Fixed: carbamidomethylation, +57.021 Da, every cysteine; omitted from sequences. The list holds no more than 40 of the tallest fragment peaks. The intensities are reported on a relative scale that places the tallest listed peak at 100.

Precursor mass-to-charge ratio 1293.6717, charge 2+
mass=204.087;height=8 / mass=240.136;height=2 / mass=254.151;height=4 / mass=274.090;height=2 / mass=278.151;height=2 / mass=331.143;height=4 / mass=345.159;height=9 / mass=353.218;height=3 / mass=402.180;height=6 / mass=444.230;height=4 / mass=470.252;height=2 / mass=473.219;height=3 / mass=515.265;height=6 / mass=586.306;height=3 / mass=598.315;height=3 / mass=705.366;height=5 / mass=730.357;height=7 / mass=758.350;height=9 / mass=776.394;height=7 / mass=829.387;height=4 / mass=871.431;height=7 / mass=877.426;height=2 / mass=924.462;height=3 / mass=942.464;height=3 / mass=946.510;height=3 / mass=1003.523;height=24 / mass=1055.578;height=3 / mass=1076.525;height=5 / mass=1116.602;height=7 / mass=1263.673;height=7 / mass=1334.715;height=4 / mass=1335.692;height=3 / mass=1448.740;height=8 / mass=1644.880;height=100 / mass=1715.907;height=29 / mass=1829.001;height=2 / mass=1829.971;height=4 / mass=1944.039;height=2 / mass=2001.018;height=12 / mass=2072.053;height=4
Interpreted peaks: 278.151 y2+, 331.143 internal ACV, 345.159 b3+, 402.180 internal ACVA, 444.230 b4+, 515.265 b5+, 586.306 b6+, 705.366 y6+, 730.357 a8+, 758.350 b8+, 776.394 y7+, 871.431 b9+, 924.462 b10-H2O+, 942.464 b10+, 946.510 y9+, 1003.523 y10+, 1116.602 y11+, 1263.673 y12+, 1334.715 y13+, 1448.740 y14+, 1644.880 y16+, 1715.907 y17+, 1829.001 y18+, 1944.039 y19+, 2001.018 y20+, 2072.053 y21+
Best candidate: LACVAAGDLAPVNAFIGGLAAQEVMK
Estimated probability: 99%
Formula: C114H188N30O34S2
Calculated monoisotopic mass: 2585.3346 Da
Error: -2.2 ppm
Share of listed intensity explained: 85%
Cleavages seen: 17 of 25
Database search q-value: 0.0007
Source protein: E1 ubiquitin-activating enzyme (uba1, A0A8M2B975)

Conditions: Taxon: Danio rerio. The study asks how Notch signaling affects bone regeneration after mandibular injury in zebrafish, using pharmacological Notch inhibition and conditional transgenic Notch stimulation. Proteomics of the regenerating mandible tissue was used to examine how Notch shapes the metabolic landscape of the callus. Sample conditions: material: regenerating mandible tissue. The proteins had been digested by trypsin. Acquisition was done on Q Exactive HF. Fragment peaks have been charge-reduced to 1+ wherever their charge could be determined.